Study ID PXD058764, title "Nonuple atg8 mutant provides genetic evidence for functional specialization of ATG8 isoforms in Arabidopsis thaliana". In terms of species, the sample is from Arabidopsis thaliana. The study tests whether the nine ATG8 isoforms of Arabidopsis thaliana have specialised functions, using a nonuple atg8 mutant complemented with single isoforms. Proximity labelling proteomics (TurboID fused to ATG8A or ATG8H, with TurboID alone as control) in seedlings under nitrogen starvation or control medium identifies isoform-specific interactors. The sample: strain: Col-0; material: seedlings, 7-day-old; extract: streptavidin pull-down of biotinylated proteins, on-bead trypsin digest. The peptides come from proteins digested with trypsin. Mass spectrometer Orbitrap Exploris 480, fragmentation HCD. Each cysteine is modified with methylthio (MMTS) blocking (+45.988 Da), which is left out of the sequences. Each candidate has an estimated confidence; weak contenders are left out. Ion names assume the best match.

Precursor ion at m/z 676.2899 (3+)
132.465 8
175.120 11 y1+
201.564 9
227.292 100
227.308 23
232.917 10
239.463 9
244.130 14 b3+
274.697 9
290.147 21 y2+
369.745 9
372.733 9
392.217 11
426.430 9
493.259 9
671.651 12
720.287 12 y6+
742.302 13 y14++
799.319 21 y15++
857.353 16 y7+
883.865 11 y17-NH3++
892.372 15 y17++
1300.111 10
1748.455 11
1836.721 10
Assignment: SGVSVNSGGNSSHHSNNDDR
Confidence: good
PTMs: none
Monoisotopic mass: 2025.8485 Da
Bond coverage: 7 of 19
Order not fixed by the main ion series: S1-V3, S4-V5, S7-H13, S15-D18